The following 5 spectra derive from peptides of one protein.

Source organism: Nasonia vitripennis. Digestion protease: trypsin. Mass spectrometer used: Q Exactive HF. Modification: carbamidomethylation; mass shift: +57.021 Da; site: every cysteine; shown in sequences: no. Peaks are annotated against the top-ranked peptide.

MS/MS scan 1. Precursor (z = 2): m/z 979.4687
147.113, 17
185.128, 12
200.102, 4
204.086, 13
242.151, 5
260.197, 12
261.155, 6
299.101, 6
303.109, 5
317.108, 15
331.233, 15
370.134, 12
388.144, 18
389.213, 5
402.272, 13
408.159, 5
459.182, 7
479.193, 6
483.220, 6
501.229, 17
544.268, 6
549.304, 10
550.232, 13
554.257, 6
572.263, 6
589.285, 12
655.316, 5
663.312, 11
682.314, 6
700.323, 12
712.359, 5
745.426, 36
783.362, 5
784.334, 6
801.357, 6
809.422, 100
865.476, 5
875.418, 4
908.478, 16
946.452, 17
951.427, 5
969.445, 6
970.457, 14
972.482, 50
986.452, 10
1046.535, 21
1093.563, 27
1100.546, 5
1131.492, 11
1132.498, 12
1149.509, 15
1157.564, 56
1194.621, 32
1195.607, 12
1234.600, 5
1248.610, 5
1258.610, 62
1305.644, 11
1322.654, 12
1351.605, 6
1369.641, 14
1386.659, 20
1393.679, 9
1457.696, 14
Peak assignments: [(147.113, "y1"), (185.128, "b2"), (200.102, "AQ internal"), (242.151, "b3"), (260.197, "y2"), (317.108, "GGSD internal"), (331.233, "y3"), (402.272, "y4"), (408.159, "PYM[Oxidation] internal"), (479.193, "PYM[Oxidation]A internal"), (483.220, "b6-H2O"), (501.229, "b6"), (544.268, "a7"), (549.304, "y5"), (550.232, "PYM[Oxidation]AA internal"), (554.257, "b7-H2O"), (572.263, "b7"), (663.312, "PYM[Oxidation]AAI internal"), (682.314, "b8-H2O"), (700.323, "b8"), (712.359, "y6"), (745.426, "y7-CH4SO"), (783.362, "b9-H2O"), (809.422, "y7"), (970.457, "prec-H2O²⁺"), (972.482, "y8"), (986.452, "b11"), (1093.563, "y10-CH4SO"), (1100.546, "y9"), (1131.492, "b12-H2O"), (1132.498, "b12-NH3"), (1149.509, "b12"), (1157.564, "y10"), (1258.610, "y11"), (1369.641, "y12-NH3"), (1386.659, "y12"), (1457.696, "y13")]
Possible identities:
* LAGGSDAQTGQYPYM[Oxidation]AAIK (99%)

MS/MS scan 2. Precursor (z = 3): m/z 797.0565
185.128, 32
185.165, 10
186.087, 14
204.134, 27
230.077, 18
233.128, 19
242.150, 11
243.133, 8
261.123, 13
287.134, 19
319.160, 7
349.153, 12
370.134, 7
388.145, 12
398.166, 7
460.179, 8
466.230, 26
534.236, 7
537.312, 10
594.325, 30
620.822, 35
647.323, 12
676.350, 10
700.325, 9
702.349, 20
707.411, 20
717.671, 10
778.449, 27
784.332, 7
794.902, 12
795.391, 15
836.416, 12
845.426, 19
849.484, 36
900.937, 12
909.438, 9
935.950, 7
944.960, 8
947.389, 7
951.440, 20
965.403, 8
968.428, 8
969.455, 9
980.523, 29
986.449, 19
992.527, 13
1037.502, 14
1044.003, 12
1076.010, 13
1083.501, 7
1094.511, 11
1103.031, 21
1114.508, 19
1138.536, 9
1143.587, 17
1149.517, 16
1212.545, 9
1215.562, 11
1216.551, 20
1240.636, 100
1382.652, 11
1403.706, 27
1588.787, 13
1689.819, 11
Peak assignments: [(185.128, "b2"), (186.087, "GQ internal"), (204.134, "y2"), (233.128, "YP-CO internal"), (242.150, "b3"), (261.123, "YP internal"), (287.134, "QTG internal"), (319.160, "y3"), (349.153, "GQY internal"), (466.230, "y4"), (534.236, "PYMAA internal"), (594.325, "y5"), (620.822, "y11²⁺"), (647.323, "PYMAAI internal"), (700.325, "b8"), (702.349, "y12²⁺"), (707.411, "y6"), (778.449, "y7"), (794.902, "y14²⁺"), (836.416, "y15-H2O²⁺"), (845.426, "y15²⁺"), (849.484, "y8"), (900.937, "y16-NH3²⁺"), (909.438, "y16²⁺"), (935.950, "y17-H2O²⁺"), (944.960, "y17²⁺"), (968.428, "b11-H2O"), (980.523, "y9"), (986.449, "b11"), (1094.511, "y21-NH3²⁺"), (1103.031, "y21²⁺"), (1138.536, "y22²⁺"), (1143.587, "y10"), (1149.517, "b12"), (1240.636, "y11"), (1403.706, "y12"), (1588.787, "y14"), (1689.819, "y15")]
Possible identities:
* LAGGSDAQTGQYPYMAAIKFDGK (99%)

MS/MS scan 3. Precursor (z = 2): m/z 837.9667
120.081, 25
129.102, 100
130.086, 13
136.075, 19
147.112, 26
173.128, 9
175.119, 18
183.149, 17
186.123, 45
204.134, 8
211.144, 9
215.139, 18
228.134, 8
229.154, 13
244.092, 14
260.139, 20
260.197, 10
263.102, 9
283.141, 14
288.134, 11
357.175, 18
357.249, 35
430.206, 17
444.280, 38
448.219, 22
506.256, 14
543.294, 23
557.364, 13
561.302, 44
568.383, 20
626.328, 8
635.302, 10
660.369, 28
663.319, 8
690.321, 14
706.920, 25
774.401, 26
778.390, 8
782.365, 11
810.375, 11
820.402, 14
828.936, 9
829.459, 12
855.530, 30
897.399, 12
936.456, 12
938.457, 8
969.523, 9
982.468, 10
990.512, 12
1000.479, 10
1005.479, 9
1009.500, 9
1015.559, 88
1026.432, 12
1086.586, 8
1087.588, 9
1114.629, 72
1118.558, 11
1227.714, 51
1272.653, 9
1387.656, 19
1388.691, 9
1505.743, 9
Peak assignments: [(120.081, "imm(F)"), (129.102, "y1-H2O"), (130.086, "y1-NH3"), (147.112, "y1"), (183.149, "PI-CO internal"), (186.123, "GK internal"), (211.144, "PI internal"), (260.197, "y2"), (263.102, "b2"), (357.249, "y3"), (430.206, "b4-H2O"), (444.280, "y4"), (448.219, "b4"), (543.294, "b5-H2O"), (557.364, "y5"), (561.302, "b5"), (660.369, "b6"), (706.920, "y14²⁺"), (820.402, "b7"), (829.459, "prec-NH3²⁺"), (855.530, "y9"), (1005.479, "b10"), (1015.559, "y10"), (1114.629, "y11"), (1118.558, "b11"), (1227.714, "y12")]
Possible identities:
* FDGKLVCGGAIISPIK (99%)
Likely also present: EIETYHNLLEGGQEDFESSGAGK/3 at m/z 837.38, with y2 204.134, y6 506.256, y7 635.302, y8 782.365, y9 897.399, y10 1026.432

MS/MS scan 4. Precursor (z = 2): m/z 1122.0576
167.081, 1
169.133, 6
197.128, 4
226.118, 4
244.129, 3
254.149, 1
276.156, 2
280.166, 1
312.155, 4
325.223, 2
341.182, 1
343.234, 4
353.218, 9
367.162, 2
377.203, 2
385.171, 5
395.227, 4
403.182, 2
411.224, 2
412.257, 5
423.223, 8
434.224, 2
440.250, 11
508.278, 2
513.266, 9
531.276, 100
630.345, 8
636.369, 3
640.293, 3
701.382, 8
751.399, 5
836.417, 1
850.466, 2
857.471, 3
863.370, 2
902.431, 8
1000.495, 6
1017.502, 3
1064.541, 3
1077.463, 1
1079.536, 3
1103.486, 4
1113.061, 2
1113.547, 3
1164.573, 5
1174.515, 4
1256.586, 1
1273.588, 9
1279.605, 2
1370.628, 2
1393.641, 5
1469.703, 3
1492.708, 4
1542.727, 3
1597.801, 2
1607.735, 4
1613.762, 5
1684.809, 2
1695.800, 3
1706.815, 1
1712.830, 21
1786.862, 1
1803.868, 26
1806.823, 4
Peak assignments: [(169.133, "PV-CO internal"), (197.128, "PV internal"), (226.118, "b2-H2O"), (244.129, "b2"), (254.149, "VPG internal"), (276.156, "y2"), (312.155, "PVD internal"), (325.223, "KPV internal"), (341.182, "b3"), (377.203, "y3"), (385.171, "PGTE internal"), (411.224, "VPVD internal"), (412.257, "a4"), (423.223, "b4-NH3"), (434.224, "y4"), (440.250, "b4"), (508.278, "PVPVD internal"), (513.266, "y5-H2O"), (531.276, "y5"), (630.345, "y6"), (636.369, "b6"), (640.293, "PVDVND internal"), (701.382, "y7"), (751.399, "b7"), (850.466, "b8"), (857.471, "y9"), (902.431, "y17²⁺"), (1000.495, "y19²⁺"), (1017.502, "y10"), (1064.541, "y20²⁺"), (1079.536, "b10"), (1113.547, "prec-NH3²⁺"), (1164.573, "y11"), (1279.605, "y12"), (1393.641, "y13"), (1492.708, "y14"), (1542.727, "b14"), (1607.735, "y15"), (1613.762, "b15"), (1695.800, "b16-NH3"), (1706.815, "y16"), (1712.830, "b16"), (1803.868, "y17")]
Possible identities:
* DKPVPVDVNDFCGVAVPGTEK (99%)

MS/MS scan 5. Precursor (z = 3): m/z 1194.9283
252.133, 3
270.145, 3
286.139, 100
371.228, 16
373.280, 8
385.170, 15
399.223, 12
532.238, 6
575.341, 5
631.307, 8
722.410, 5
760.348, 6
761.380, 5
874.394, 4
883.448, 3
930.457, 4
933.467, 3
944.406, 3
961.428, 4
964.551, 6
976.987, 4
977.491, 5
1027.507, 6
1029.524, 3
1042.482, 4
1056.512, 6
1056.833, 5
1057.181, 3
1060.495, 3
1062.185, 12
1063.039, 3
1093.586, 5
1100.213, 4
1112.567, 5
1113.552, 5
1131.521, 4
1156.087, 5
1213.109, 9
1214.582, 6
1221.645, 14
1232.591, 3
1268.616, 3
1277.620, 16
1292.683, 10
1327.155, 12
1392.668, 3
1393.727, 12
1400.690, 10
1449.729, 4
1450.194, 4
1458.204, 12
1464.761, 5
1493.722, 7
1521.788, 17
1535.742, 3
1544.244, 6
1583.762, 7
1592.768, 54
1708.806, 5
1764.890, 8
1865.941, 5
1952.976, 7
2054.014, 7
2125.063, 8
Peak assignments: [(252.133, "PTA-H2O internal"), (270.145, "PTA internal"), (286.139, "b3"), (371.228, "a4"), (373.280, "y3"), (385.170, "PTAD internal"), (399.223, "b4"), (532.238, "PTADF internal"), (575.341, "y5"), (631.307, "PTADFV internal"), (722.410, "y6"), (930.457, "b9"), (933.467, "y18²⁺"), (964.551, "y8"), (976.987, "y19²⁺"), (977.491, "y19²⁺ M+1"), (1027.507, "y20²⁺"), (1029.524, "b10"), (1063.039, "y21²⁺"), (1093.586, "y9"), (1112.567, "y22²⁺"), (1156.087, "y23²⁺"), (1213.109, "y24²⁺"), (1221.645, "y11"), (1268.616, "y25-H2O²⁺"), (1277.620, "y25²⁺"), (1292.683, "y12"), (1327.155, "y26²⁺"), (1393.727, "y13"), (1400.690, "y27²⁺"), (1458.204, "y28²⁺"), (1464.761, "y14"), (1493.722, "y29²⁺"), (1521.788, "y15"), (1535.742, "y30-NH3²⁺"), (1544.244, "y30²⁺"), (1583.762, "y31-H2O²⁺"), (1592.768, "y31²⁺"), (1764.890, "y17"), (1865.941, "y18"), (1952.976, "y19"), (2054.014, "y20"), (2125.063, "y21")]
Possible identities:
* AVDLPTADFVENSVATSTGWGATAGAENKFSDLLK (99%)

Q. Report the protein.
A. Peptidase S1 domain-containing protein (100114610, A0A7M7IQW6).

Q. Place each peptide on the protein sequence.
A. LAGGSDAQTGQYPYMAAIK (27-45), LAGGSDAQTGQYPYMAAIKFDGK (27-49), FDGKLVCGGAIISPIK (46-61), AVDLPTADFVENSVATSTGWGATAGAENKFSDLLK (140-174), DKPVPVDVNDFCGVAVPGTEK (192-212).

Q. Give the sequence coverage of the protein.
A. covered=91; length=262 residues; coverage=35%